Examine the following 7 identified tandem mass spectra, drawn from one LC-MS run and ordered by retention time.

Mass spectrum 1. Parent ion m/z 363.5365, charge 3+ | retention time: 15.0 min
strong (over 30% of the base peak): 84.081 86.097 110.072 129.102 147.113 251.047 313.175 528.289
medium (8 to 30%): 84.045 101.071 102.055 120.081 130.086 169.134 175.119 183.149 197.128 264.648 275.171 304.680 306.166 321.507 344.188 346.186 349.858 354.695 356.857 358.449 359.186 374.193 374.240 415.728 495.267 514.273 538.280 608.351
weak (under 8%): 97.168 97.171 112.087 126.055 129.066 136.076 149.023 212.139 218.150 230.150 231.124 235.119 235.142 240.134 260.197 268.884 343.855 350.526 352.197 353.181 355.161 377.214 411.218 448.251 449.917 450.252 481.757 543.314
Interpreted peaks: 147.113 is y1 | 374.240 is y3 | 495.267 is y8^2+ | 374.193 is b3 | 129.102 is y1-18 | 130.086 is y1-17 | 84.081 is immonium K-17 | 86.097 is immonium L/I | 110.072 is immonium H
Matches:
1. VHHINNLNK 95%
Calculated monoisotopic mass: 1087.5887 Da
Species: Drosophila melanogaster

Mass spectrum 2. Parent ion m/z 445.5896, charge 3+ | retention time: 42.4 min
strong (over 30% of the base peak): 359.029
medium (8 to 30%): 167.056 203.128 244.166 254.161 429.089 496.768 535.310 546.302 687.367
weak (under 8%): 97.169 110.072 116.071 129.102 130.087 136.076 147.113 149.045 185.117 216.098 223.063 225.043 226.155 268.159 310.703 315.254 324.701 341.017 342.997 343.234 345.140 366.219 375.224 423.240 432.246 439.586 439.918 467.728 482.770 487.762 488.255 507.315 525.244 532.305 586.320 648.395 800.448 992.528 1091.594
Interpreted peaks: 147.113 is y1 | 244.166 is y2 | 343.234 is y3 | 586.320 is y5 | 687.367 is y6 | 800.448 is y7 | 535.310 is b4 | 268.159 is b4^2+ | 648.395 is b5 | 324.701 is b5^2+ | 375.224 is b6^2+ | 432.246 is b7^2+ | 992.528 is b8 | 496.768 is b8^2+ | 1091.594 is b9 | 546.302 is b9^2+ | 129.102 is y1-18 | 130.087 is y1-17 | 226.155 is y2-18 | 366.219 is b6-18^2+ | 423.240 is b7-18^2+ | 487.762 is b8-18^2+ | 488.255 is b8-17^2+ | 507.315 is a4 | 439.586 is precursor-18^3+ | 439.918 is precursor-17^3+ | 345.140 is int TNE | 110.072 is immonium H
Matches:
1. LRQHITNEVPK 99%
Calculated monoisotopic mass: 1333.7466 Da
Species: Drosophila melanogaster

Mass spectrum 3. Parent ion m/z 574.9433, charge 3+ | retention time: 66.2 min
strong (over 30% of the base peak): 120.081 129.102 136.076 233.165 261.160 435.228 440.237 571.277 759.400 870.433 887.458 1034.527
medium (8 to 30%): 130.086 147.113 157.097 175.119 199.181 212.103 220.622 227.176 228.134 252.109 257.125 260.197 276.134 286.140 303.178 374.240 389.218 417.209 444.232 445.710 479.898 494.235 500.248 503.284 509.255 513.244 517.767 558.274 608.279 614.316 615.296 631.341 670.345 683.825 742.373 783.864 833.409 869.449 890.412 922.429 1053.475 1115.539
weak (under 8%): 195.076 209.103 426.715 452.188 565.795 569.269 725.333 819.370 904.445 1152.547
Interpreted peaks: 175.119 is y1 | 303.178 is y3 | 440.237 is y4 | 220.622 is y4^2+ | 571.277 is y5 | 670.345 is y6 | 833.409 is y7 | 417.209 is y7^2+ | 904.445 is y8 | 1115.539 is y10 | 558.274 is y10^2+ | 615.296 is y11^2+ | 683.825 is y12^2+ | 479.898 is y13^3+ | 783.864 is y14^2+ | 157.097 is b2 | 286.140 is b3 | 494.235 is b5 | 608.279 is b6 | 819.370 is b8 | 890.412 is b9 | 445.710 is b9^2+ | 1053.475 is b10 | 1152.547 is b11 | 129.102 is a2 | 569.269 is precursor-17^3+ | 452.188 is int EAHN | 136.076 is immonium Y
Matches:
1. GVEAHNPNAYVMHAGR 99%
Calculated monoisotopic mass: 1721.8056 Da
Species: Drosophila melanogaster

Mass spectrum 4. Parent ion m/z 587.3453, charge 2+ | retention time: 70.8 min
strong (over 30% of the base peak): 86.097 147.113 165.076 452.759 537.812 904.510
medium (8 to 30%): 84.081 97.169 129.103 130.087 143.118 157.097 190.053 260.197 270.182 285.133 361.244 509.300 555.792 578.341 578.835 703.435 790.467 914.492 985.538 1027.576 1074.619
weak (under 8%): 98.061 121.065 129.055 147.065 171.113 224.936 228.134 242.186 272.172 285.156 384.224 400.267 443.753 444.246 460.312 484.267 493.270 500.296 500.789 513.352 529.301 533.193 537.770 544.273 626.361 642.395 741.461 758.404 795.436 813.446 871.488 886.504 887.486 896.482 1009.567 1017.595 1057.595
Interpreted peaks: 147.113 is y1 | 260.197 is y2 | 361.244 is y3 | 460.312 is y4 | 703.435 is y6 | 790.467 is y7 | 904.510 is y8 | 452.759 is y8^2+ | 1017.595 is y9 | 509.300 is y9^2+ | 1074.619 is y10 | 537.812 is y10^2+ | 157.097 is b2 | 270.182 is b3 | 384.224 is b4 | 813.446 is b8 | 914.492 is b9 | 1027.576 is b10 | 130.087 is y1-17 | 886.504 is y8-18 | 887.486 is y8-17 | 443.753 is y8-18^2+ | 444.246 is y8-17^2+ | 500.296 is y9-18^2+ | 500.789 is y9-17^2+ | 1057.595 is y10-17 | 529.301 is y10-17^2+ | 795.436 is b8-18 | 896.482 is b9-18 | 1009.567 is b10-18 | 129.103 is a2 | 242.186 is a3 | 578.341 is precursor-18^2+ | 578.835 is precursor-17^2+ | 143.118 is int GI-28 | 171.113 is int GI | 228.134 is int IN | 285.156 is int GIN | 84.081 is immonium K-17 | 86.097 is immonium L/I
Matches:
1. VGINSDKVTIK 99%
Calculated monoisotopic mass: 1172.6765 Da
Species: Drosophila melanogaster

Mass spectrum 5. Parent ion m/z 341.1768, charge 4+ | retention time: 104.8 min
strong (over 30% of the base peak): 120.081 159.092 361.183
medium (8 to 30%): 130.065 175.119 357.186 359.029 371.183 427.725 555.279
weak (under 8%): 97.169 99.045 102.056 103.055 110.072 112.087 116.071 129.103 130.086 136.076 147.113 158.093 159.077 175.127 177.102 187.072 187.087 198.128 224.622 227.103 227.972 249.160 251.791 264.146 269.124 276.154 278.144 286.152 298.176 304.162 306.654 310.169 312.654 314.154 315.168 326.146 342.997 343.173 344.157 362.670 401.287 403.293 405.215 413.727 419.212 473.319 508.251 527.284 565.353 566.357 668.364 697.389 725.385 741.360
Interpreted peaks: 175.119 is y1 | 304.162 is y2 | 361.183 is y3 | 508.251 is y4 | 555.279 is b4 | 278.144 is b4^2+ | 741.360 is b5 | 371.183 is b5^2+ | 427.725 is b6^2+ | 158.093 is y1-17 | 286.152 is y2-18 | 343.173 is y3-18 | 344.157 is y3-17 | 362.670 is b5-17^2+ | 419.212 is b6-17^2+ | 527.284 is a4 | 159.077 is int GE-28 | 187.072 is int GE | 102.056 is immonium E | 110.072 is immonium H | 112.087 is immonium R-17 | 120.081 is immonium F | 159.092 is immonium W
Matches:
1. FRNHWLFGER 99%
Calculated monoisotopic mass: 1360.6789 Da
Species: Drosophila melanogaster

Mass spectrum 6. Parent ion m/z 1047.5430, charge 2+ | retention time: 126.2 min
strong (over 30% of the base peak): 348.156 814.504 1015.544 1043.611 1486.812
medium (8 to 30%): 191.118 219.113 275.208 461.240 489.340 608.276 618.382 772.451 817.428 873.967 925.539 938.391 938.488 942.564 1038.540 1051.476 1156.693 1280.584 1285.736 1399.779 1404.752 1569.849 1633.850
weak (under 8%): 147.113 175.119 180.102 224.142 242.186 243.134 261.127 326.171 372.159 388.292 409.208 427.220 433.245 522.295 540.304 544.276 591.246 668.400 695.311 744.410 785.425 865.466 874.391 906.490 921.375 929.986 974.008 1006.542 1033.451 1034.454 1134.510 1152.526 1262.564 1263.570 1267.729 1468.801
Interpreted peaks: 147.113 is y1 | 275.208 is y2 | 388.292 is y3 | 489.340 is y4 | 618.382 is y5 | 814.504 is y7 | 942.564 is y8 | 1043.611 is y9 | 1156.693 is y10 | 1285.736 is y11 | 1399.779 is y12 | 1486.812 is y13 | 1633.850 is y14 | 817.428 is y14^2+ | 873.967 is y15^2+ | 938.488 is y16^2+ | 974.008 is y17^2+ | 219.113 is b2 | 348.156 is b3 | 461.240 is b4 | 608.276 is b5 | 695.311 is b6 | 938.391 is b8 | 1051.476 is b9 | 1152.526 is b10 | 1280.584 is b11 | 925.539 is y8-17 | 1267.729 is y11-18 | 1468.801 is y13-18 | 1569.849 is y14-64 | 785.425 is y14-64^2+ | 906.490 is y16-64^2+ | 929.986 is y16-17^2+ | 544.276 is b5-64 | 874.391 is b8-64 | 921.375 is b8-17 | 1034.454 is b9-17 | 1134.510 is b10-18 | 1262.564 is b11-18 | 191.118 is a2 | 433.245 is a4 | 1015.544 is precursor-64^2+ | 1038.540 is precursor-18^2+ | 242.186 is int IK | 243.134 is int EL | 261.127 is int LM(ox) | 326.171 is int PVE | 427.220 is int PVET | 540.304 is int PVETI | 668.400 is int PVETIK | 1263.570 is b11-18 iso1
Matches:
1. FAELM(ox)SNEITQPVETIKK 99%
Calculated monoisotopic mass: 2093.0715 Da

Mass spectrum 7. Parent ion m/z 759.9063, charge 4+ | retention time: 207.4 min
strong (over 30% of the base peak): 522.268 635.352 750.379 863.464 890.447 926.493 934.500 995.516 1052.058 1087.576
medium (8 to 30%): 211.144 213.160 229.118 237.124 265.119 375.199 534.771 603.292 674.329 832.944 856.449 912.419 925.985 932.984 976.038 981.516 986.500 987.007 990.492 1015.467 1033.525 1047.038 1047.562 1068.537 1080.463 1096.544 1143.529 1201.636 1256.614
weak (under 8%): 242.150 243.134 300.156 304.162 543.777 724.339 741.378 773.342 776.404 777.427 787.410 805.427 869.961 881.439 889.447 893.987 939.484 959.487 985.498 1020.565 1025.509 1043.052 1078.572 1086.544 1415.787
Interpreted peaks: 304.162 is y2 | 375.199 is y3 | 522.268 is y4 | 635.352 is y5 | 750.379 is y6 | 863.464 is y7 | 934.500 is y8 | 1415.787 is y13 | 869.961 is y16^2+ | 976.038 is y18^2+ | 213.160 is b2 | 856.449 is b9 | 985.498 is b10 | 1086.544 is b11 | 543.777 is b11^2+ | 890.447 is b18^2+ | 995.516 is b20^2+ | 1052.058 is b21^2+ | 1087.576 is b22^2+ | 1201.636 is b24^2+ | 1068.537 is b11-18 | 534.771 is b11-18^2+ | 881.439 is b18-18^2+ | 987.007 is b20-17^2+ | 1043.052 is b21-18^2+ | 1078.572 is b22-18^2+ | 211.144 is int PI | 229.118 is int LD | 243.134 is int LE | 300.156 is int LEG | 986.500 is b10 iso1
Matches:
1. VLKGDTAGNETVLEGHTGPILALDLFAER 99%
Calculated monoisotopic mass: 3035.5928 Da
Species: Drosophila melanogaster
Probably mixed in: TYIQC(nem)LASIC(nem)R, charge 2, m/z 760.86; its peaks: 265.119 is b2 | 603.292 is y4 | 674.329 is y5 | 787.410 is y6 | 1015.467 is y7 | 1143.529 is y8 | 1256.614 is y9

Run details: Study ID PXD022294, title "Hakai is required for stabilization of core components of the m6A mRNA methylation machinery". Biological source: Drosophila melanogaster. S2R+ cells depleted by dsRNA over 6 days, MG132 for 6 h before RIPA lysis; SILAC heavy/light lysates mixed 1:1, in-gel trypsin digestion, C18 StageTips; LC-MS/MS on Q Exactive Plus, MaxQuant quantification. Sample details: strain: S2R+; material: cells; genotype: control knockdown (lacZ dsRNA). Peptides were produced with trypsin as the protease. The instrument in this experiment was Q Exactive Plus; ions were fragmented by HCD.